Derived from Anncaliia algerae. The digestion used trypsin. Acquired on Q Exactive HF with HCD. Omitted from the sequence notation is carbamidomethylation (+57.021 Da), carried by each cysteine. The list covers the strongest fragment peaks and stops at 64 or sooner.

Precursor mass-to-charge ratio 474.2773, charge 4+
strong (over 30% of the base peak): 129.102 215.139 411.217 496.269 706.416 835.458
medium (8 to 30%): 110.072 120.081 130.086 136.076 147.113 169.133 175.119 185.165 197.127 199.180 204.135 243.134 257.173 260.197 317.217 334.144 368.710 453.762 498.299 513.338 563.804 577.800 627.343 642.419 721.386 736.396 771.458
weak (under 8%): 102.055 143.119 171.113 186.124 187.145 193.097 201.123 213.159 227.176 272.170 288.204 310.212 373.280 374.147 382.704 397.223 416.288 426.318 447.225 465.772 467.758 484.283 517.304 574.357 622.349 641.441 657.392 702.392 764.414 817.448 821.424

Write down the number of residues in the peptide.
17 residues long.

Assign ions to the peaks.
147.113 [y1]; 204.135 [y2]; 317.217 [y3]; 416.288 [y4]; 513.338 [y5]; 257.173 [y5^2+]; 641.441 [y6]; 227.176 [b2]; 498.299 [b4]; 627.343 [b5]; 764.414 [b6]; 382.704 [b6^2+]; 821.424 [b7]; 411.217 [b7^2+]; 467.758 [b8^2+]; 496.269 [b9^2+]; 577.800 [b10^2+]; 129.102 [y1-H2O]; 130.086 [y1-NH3]; 186.124 [y2-H2O]; 199.180 [a2]; 310.212 [int. PVL]; 102.055 [imm E]; 110.072 [imm H]; 136.076 [imm Y]

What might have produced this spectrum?
ILRDEHGIGYVKPVLGK
Assignment confidence: 0.99

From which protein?
Small ribosomal subunit protein uS15 N-terminal domain-containing protein (H312_01865, A0A059F083), residues 53 to 69.

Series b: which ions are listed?
b2, b4, b5, b6, b7, b8, b9 and b10.

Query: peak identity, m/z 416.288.
The ion observed at m/z 416.288 is y4. It represents the last 4 residues (VLGK), charge 1+.

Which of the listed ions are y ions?
y1, y2, y3, y4, y5 and y6.